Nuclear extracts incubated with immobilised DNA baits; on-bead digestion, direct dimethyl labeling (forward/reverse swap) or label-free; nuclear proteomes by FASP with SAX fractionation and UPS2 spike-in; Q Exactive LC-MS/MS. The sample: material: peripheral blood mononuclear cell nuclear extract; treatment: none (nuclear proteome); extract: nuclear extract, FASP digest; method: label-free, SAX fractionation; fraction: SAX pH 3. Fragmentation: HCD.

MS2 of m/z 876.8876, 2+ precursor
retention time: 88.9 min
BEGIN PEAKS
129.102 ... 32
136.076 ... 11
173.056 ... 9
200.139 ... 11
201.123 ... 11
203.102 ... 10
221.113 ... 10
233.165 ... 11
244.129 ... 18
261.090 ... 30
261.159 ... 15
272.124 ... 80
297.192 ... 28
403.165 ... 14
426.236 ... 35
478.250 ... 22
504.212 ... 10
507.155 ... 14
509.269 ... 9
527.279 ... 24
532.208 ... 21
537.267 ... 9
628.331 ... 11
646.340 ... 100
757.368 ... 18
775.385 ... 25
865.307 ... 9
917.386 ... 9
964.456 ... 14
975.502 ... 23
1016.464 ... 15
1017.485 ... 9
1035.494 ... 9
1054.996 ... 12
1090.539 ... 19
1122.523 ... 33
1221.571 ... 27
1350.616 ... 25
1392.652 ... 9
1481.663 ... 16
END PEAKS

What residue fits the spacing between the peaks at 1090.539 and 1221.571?
The gap is 131.032, which matches methionine (M), residue mass 131.040.

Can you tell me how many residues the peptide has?
Peptide length = 16 residues.

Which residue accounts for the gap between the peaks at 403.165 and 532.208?
A gap of 129.043 fits glutamate (E), residue mass 129.043.

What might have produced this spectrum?
1. DGVMEMN(+0.98)SIEPAKETT (prob. 99%)

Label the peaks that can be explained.
173.056 b2+
200.139 internal-AK
201.123 internal-SI
203.102 y2-H2O+
221.113 y2+
244.129 a3+
261.090 internal-ME
272.124 b3+
297.192 internal-PAK
403.165 b4+
426.236 internal-EPAK
478.250 y4+
504.212 a5+
507.155 internal-MEMN(+0.98)
527.279 internal-PAKET
532.208 b5+
628.331 y6-H2O+
646.340 y6+
757.368 y7-H2O+
775.385 y7+
865.307 b8+
975.502 y9+
1090.539 y10+
1221.571 y11+
1350.616 y12+
1481.663 y13+

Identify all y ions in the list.
y2, y4, y6, y7, y9, y10, y11, y12 and y13.

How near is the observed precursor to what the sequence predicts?
The deviation from the calculated m/z of 876.8870 is +0.7 ppm.

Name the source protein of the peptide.
Solute carrier family 2, facilitated glucose transporter member 3 (SLC2A3, P11169), residues 478 to 493.